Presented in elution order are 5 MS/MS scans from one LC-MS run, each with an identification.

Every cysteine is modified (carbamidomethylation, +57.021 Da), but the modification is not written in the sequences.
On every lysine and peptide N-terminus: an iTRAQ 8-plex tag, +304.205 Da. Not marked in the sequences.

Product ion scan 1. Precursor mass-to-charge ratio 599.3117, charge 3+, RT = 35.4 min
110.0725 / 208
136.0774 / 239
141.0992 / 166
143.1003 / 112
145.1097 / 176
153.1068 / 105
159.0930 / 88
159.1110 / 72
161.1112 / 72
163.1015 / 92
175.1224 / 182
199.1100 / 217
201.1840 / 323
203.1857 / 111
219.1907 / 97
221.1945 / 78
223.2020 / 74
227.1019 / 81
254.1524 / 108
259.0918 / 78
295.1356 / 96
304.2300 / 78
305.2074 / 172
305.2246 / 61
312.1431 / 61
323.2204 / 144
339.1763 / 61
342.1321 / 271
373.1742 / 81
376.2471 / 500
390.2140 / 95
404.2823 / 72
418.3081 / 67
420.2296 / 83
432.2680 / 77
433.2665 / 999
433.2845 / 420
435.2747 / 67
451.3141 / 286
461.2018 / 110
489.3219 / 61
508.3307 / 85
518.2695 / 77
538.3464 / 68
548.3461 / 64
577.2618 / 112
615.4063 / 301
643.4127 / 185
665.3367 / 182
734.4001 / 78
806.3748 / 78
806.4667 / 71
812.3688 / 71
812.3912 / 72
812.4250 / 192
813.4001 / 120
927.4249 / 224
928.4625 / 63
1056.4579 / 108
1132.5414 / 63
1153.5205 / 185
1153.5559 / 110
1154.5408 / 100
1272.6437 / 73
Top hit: AGPIPEDFFQNTR 99%
Peak assignments:
110.0725 / 208 unassigned
136.0774 / 239 unassigned
141.0992 / 166 unassigned
143.1003 / 112 unassigned
145.1097 / 176 unassigned
153.1068 / 105 unassigned
159.0930 / 88 unassigned
159.1110 / 72 unassigned
161.1112 / 72 unassigned
163.1015 / 92 unassigned
175.1224 / 182 y1
199.1100 / 217 unassigned
201.1840 / 323 unassigned
203.1857 / 111 unassigned
219.1907 / 97 unassigned
221.1945 / 78 unassigned
223.2020 / 74 unassigned
227.1019 / 81 unassigned
254.1524 / 108 unassigned
259.0918 / 78 unassigned
295.1356 / 96 unassigned
304.2300 / 78 unassigned
305.2074 / 172 unassigned
305.2246 / 61 unassigned
312.1431 / 61 unassigned
323.2204 / 144 unassigned
339.1763 / 61 unassigned
342.1321 / 271 unassigned
373.1742 / 81 y3-NH3
376.2471 / 500 b1
390.2140 / 95 y3
404.2823 / 72 unassigned
418.3081 / 67 unassigned
420.2296 / 83 unassigned
432.2680 / 77 unassigned
433.2665 / 999 b2
433.2845 / 420 unassigned
435.2747 / 67 unassigned
451.3141 / 286 unassigned
461.2018 / 110 unassigned
489.3219 / 61 unassigned
508.3307 / 85 unassigned
518.2695 / 77 y4
538.3464 / 68 unassigned
548.3461 / 64 unassigned
577.2618 / 112 y9++
615.4063 / 301 a4
643.4127 / 185 b4
665.3367 / 182 y5
734.4001 / 78 unassigned
806.3748 / 78 unassigned
806.4667 / 71 unassigned
812.3688 / 71 unassigned
812.3912 / 72 y6
812.4250 / 192 unassigned
813.4001 / 120 unassigned
927.4249 / 224 y7
928.4625 / 63 unassigned
1056.4579 / 108 y8
1132.5414 / 63 unassigned
1153.5205 / 185 y9
1153.5559 / 110 unassigned
1154.5408 / 100 unassigned
1272.6437 / 73 unassigned

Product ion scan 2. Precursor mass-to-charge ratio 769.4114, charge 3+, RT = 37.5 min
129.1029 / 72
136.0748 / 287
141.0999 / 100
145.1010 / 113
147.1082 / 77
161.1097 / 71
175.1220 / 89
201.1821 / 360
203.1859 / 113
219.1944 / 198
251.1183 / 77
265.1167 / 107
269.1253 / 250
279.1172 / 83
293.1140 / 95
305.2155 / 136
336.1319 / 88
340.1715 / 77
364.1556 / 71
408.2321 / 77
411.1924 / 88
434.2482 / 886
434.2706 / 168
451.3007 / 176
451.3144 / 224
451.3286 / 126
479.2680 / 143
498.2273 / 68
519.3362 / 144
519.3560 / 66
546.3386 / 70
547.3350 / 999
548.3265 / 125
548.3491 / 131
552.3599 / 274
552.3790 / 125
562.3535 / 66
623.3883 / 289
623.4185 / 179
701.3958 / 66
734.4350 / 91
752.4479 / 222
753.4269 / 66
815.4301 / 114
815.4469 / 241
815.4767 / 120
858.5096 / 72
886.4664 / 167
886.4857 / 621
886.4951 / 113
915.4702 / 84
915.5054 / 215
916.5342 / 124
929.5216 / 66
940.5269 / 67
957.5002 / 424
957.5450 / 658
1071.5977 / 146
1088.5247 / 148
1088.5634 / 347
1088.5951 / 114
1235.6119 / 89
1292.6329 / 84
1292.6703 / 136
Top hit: EIPGNAAMFGVYEATK 99%
Peak assignments:
129.1029 / 72 unassigned
136.0748 / 287 Imm-Y
141.0999 / 100 unassigned
145.1010 / 113 unassigned
147.1082 / 77 unassigned
161.1097 / 71 unassigned
175.1220 / 89 unassigned
201.1821 / 360 unassigned
203.1859 / 113 unassigned
219.1944 / 198 unassigned
251.1183 / 77 internal MF-CO
265.1167 / 107 internal YE-CO
269.1253 / 250 internal PGN
279.1172 / 83 internal MF
293.1140 / 95 internal YE
305.2155 / 136 unassigned
336.1319 / 88 unassigned
340.1715 / 77 unassigned
364.1556 / 71 unassigned
408.2321 / 77 unassigned
411.1924 / 88 unassigned
434.2482 / 886 b1
434.2706 / 168 unassigned
451.3007 / 176 unassigned
451.3144 / 224 y1
451.3286 / 126 unassigned
479.2680 / 143 unassigned
498.2273 / 68 unassigned
519.3362 / 144 a2
519.3560 / 66 unassigned
546.3386 / 70 unassigned
547.3350 / 999 b2
548.3265 / 125 unassigned
548.3491 / 131 unassigned
552.3599 / 274 y2
552.3790 / 125 unassigned
562.3535 / 66 unassigned
623.3883 / 289 y3
623.4185 / 179 unassigned
701.3958 / 66 b4
734.4350 / 91 y4-H2O
752.4479 / 222 y4
753.4269 / 66 unassigned
815.4301 / 114 unassigned
815.4469 / 241 b5
815.4767 / 120 unassigned
858.5096 / 72 unassigned
886.4664 / 167 unassigned
886.4857 / 621 unassigned
886.4951 / 113 b6
915.4702 / 84 unassigned
915.5054 / 215 y5
916.5342 / 124 unassigned
929.5216 / 66 unassigned
940.5269 / 67 unassigned
957.5002 / 424 unassigned
957.5450 / 658 b7
1071.5977 / 146 y7
1088.5247 / 148 unassigned
1088.5634 / 347 b8
1088.5951 / 114 unassigned
1235.6119 / 89 b9
1292.6329 / 84 unassigned
1292.6703 / 136 b10

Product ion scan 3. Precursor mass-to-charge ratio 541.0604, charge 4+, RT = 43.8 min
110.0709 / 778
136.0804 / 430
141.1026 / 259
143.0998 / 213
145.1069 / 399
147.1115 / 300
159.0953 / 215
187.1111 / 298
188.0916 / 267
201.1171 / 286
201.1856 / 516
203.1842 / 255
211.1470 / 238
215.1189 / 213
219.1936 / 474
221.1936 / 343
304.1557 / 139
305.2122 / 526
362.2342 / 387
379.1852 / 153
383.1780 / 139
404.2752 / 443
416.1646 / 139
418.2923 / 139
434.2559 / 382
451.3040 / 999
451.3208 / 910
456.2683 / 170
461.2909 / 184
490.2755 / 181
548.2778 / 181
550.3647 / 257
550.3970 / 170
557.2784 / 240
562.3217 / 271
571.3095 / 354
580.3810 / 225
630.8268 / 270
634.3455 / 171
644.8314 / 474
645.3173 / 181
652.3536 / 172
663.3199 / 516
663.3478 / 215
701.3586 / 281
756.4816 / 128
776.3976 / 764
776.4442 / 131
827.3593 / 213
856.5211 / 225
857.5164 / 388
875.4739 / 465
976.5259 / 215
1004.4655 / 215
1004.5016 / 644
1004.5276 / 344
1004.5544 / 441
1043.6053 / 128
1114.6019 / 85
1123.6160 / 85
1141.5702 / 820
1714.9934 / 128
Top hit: ENDLVEHFIPLVK 99%
Peak assignments:
110.0709 / 778 Imm-H
136.0804 / 430 unassigned
141.1026 / 259 unassigned
143.0998 / 213 unassigned
145.1069 / 399 unassigned
147.1115 / 300 unassigned
159.0953 / 215 unassigned
187.1111 / 298 unassigned
188.0916 / 267 unassigned
201.1171 / 286 unassigned
201.1856 / 516 unassigned
203.1842 / 255 unassigned
211.1470 / 238 unassigned
215.1189 / 213 unassigned
219.1936 / 474 unassigned
221.1936 / 343 unassigned
304.1557 / 139 unassigned
305.2122 / 526 whole tag
362.2342 / 387 unassigned
379.1852 / 153 unassigned
383.1780 / 139 unassigned
404.2752 / 443 unassigned
416.1646 / 139 unassigned
418.2923 / 139 unassigned
434.2559 / 382 b1
451.3040 / 999 unassigned
451.3208 / 910 y1
456.2683 / 170 unassigned
461.2909 / 184 unassigned
490.2755 / 181 unassigned
548.2778 / 181 unassigned
550.3647 / 257 unassigned
550.3970 / 170 y2
557.2784 / 240 unassigned
562.3217 / 271 unassigned
571.3095 / 354 unassigned
580.3810 / 225 unassigned
630.8268 / 270 unassigned
634.3455 / 171 unassigned
644.8314 / 474 b8++
645.3173 / 181 b3-H2O
652.3536 / 172 unassigned
663.3199 / 516 b3
663.3478 / 215 unassigned
701.3586 / 281 b9++
756.4816 / 128 unassigned
776.3976 / 764 b4
776.4442 / 131 unassigned
827.3593 / 213 unassigned
856.5211 / 225 unassigned
857.5164 / 388 unassigned
875.4739 / 465 b5
976.5259 / 215 a6
1004.4655 / 215 unassigned
1004.5016 / 644 unassigned
1004.5276 / 344 b6
1004.5544 / 441 unassigned
1043.6053 / 128 unassigned
1114.6019 / 85 unassigned
1123.6160 / 85 unassigned
1141.5702 / 820 b7
1714.9934 / 128 unassigned

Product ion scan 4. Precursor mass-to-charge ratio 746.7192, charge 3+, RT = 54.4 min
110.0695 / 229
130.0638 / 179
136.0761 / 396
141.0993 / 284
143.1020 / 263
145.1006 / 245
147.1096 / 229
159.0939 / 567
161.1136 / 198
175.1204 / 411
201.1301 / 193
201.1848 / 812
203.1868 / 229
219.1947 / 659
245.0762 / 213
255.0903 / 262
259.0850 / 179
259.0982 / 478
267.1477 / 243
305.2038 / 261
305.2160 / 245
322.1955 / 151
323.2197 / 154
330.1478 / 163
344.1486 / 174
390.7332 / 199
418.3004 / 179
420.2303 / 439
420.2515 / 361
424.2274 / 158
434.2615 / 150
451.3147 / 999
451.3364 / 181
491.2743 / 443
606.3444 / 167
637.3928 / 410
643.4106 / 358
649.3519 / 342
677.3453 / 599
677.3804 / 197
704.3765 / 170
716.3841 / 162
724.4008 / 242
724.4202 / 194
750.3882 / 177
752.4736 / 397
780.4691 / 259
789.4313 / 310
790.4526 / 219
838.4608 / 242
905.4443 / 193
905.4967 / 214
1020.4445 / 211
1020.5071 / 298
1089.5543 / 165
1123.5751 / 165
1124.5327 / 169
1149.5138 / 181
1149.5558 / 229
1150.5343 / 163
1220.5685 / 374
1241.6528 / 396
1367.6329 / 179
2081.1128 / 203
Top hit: DAWLDDEAFFSWK 99%
Peak assignments:
110.0695 / 229 unassigned
130.0638 / 179 unassigned
136.0761 / 396 unassigned
141.0993 / 284 unassigned
143.1020 / 263 unassigned
145.1006 / 245 unassigned
147.1096 / 229 unassigned
159.0939 / 567 Imm-W
161.1136 / 198 unassigned
175.1204 / 411 unassigned
201.1301 / 193 unassigned
201.1848 / 812 unassigned
203.1868 / 229 unassigned
219.1947 / 659 unassigned
245.0762 / 213 unassigned
255.0903 / 262 unassigned
259.0850 / 179 unassigned
259.0982 / 478 unassigned
267.1477 / 243 unassigned
305.2038 / 261 unassigned
305.2160 / 245 unassigned
322.1955 / 151 unassigned
323.2197 / 154 unassigned
330.1478 / 163 unassigned
344.1486 / 174 unassigned
390.7332 / 199 unassigned
418.3004 / 179 unassigned
420.2303 / 439 b1
420.2515 / 361 unassigned
424.2274 / 158 unassigned
434.2615 / 150 unassigned
451.3147 / 999 y1
451.3364 / 181 unassigned
491.2743 / 443 b2
606.3444 / 167 unassigned
637.3928 / 410 y2
643.4106 / 358 unassigned
649.3519 / 342 a3
677.3453 / 599 b3
677.3804 / 197 unassigned
704.3765 / 170 unassigned
716.3841 / 162 unassigned
724.4008 / 242 unassigned
724.4202 / 194 y3
750.3882 / 177 unassigned
752.4736 / 397 unassigned
780.4691 / 259 unassigned
789.4313 / 310 unassigned
790.4526 / 219 b4
838.4608 / 242 unassigned
905.4443 / 193 b5
905.4967 / 214 unassigned
1020.4445 / 211 unassigned
1020.5071 / 298 b6
1089.5543 / 165 unassigned
1123.5751 / 165 unassigned
1124.5327 / 169 unassigned
1149.5138 / 181 unassigned
1149.5558 / 229 b7
1150.5343 / 163 unassigned
1220.5685 / 374 b8
1241.6528 / 396 unassigned
1367.6329 / 179 b9
2081.1128 / 203 unassigned

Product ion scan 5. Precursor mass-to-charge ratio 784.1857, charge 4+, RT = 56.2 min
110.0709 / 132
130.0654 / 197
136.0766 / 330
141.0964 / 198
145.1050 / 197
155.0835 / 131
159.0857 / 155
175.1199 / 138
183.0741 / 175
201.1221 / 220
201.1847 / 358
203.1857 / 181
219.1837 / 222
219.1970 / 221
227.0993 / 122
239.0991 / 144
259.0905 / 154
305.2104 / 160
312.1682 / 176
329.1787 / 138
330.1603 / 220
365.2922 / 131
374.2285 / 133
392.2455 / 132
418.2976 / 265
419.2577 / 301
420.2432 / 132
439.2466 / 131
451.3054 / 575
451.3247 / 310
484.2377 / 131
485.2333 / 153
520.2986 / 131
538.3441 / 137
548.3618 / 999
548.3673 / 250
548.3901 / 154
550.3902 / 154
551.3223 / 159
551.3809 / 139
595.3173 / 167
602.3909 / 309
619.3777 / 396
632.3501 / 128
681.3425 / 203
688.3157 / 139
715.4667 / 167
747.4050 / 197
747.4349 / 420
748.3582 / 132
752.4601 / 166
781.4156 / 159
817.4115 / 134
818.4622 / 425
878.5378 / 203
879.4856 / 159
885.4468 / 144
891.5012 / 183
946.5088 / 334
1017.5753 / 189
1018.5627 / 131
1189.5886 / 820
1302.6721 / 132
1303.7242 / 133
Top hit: NTVQAQAGDIIQILTPGGGGWGFPK 99%
Peak assignments:
110.0709 / 132 unassigned
130.0654 / 197 unassigned
136.0766 / 330 unassigned
141.0964 / 198 unassigned
145.1050 / 197 unassigned
155.0835 / 131 unassigned
159.0857 / 155 unassigned
175.1199 / 138 unassigned
183.0741 / 175 unassigned
201.1221 / 220 unassigned
201.1847 / 358 unassigned
203.1857 / 181 unassigned
219.1837 / 222 unassigned
219.1970 / 221 unassigned
227.0993 / 122 unassigned
239.0991 / 144 unassigned
259.0905 / 154 unassigned
305.2104 / 160 whole tag
312.1682 / 176 unassigned
329.1787 / 138 internal TVQ
330.1603 / 220 unassigned
365.2922 / 131 unassigned
374.2285 / 133 unassigned
392.2455 / 132 unassigned
418.2976 / 265 unassigned
419.2577 / 301 b1
420.2432 / 132 unassigned
439.2466 / 131 unassigned
451.3054 / 575 unassigned
451.3247 / 310 y1
484.2377 / 131 unassigned
485.2333 / 153 unassigned
520.2986 / 131 b2
538.3441 / 137 unassigned
548.3618 / 999 unassigned
548.3673 / 250 y2
548.3901 / 154 unassigned
550.3902 / 154 unassigned
551.3223 / 159 unassigned
551.3809 / 139 unassigned
595.3173 / 167 unassigned
602.3909 / 309 unassigned
619.3777 / 396 b3
632.3501 / 128 y10++
681.3425 / 203 unassigned
688.3157 / 139 unassigned
715.4667 / 167 unassigned
747.4050 / 197 unassigned
747.4349 / 420 b4
748.3582 / 132 unassigned
752.4601 / 166 y4
781.4156 / 159 unassigned
817.4115 / 134 unassigned
818.4622 / 425 b5
878.5378 / 203 unassigned
879.4856 / 159 unassigned
885.4468 / 144 unassigned
891.5012 / 183 unassigned
946.5088 / 334 b6
1017.5753 / 189 b7
1018.5627 / 131 unassigned
1189.5886 / 820 b9
1302.6721 / 132 b10
1303.7242 / 133 unassigned

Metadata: The origin of the sample is Arachis hypogaea. Recorded for this sample: run type: fraction series; material: shell; extract: high-pH reversed-phase peptide fraction; itraq channels: mixed treatment conditions. The protease here was trypsin. Instrument used: TripleTOF 5600.